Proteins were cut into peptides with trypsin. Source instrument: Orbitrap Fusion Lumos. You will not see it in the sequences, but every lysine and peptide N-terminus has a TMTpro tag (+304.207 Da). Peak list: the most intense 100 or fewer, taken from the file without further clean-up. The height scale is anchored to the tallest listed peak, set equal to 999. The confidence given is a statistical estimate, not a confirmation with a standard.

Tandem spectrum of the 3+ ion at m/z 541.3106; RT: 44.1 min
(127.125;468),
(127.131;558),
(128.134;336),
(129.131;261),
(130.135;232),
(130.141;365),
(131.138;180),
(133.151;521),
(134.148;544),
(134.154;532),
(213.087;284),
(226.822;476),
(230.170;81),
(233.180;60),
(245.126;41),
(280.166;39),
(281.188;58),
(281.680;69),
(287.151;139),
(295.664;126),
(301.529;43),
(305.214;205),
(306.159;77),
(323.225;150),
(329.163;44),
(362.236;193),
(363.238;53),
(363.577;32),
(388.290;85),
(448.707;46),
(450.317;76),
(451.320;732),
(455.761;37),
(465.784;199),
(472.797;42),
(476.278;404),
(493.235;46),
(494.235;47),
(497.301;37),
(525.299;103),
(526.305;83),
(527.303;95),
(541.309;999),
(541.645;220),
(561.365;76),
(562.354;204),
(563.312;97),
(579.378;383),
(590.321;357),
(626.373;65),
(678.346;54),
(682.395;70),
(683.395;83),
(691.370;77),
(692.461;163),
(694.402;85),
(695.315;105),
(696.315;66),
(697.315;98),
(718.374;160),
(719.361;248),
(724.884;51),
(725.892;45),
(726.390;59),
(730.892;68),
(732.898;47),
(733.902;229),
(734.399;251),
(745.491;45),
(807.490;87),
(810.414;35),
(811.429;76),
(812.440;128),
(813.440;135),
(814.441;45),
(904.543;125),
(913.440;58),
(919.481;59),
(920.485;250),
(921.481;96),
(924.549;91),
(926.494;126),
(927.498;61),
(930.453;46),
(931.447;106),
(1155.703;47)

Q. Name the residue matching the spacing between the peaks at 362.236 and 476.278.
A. The residue mass of asparagine (N) is 114.043, which matches the gap of 114.042.

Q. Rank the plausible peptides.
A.
1. GNNQPDIQK [firm, 99%]

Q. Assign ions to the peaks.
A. y(1) +K = 451.320, y(2) +Q = 579.378, y(3) +I = 692.461, y(4) +D = 807.490, y(5) +P = 904.543, b(1) +G = 362.236, b(2) +N = 476.278, b(3) +N = 590.321, b(4) +Q = 718.374, b(6) +PD = 930.453, y(2)-H2O = 561.365, y(2)-NH3 = 562.354, y(2)-NH3^2 = 281.680, b(6)-NH3 = 913.440, p^3 = 541.309, cleaved tag = 305.214, tag reporter = 127.125, tag reporter = 127.131, tag reporter = 128.134, tag reporter = 129.131, tag reporter = 130.135, tag reporter = 130.141, tag reporter = 131.138, tag reporter = 133.151, tag reporter = 134.148, tag reporter = 134.154, b(1) iso1 = 363.238, p^3 iso1 = 541.645

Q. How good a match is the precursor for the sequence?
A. Taking 541.3100 as the calculated m/z, the error equals +1.2 ppm.

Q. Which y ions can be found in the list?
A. y1, y2, y3, y4 and y5.

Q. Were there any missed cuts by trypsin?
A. There are none.

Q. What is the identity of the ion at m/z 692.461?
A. m/z 692.461 represents y(3), namely the last 3 residues (IQK), charge 1+.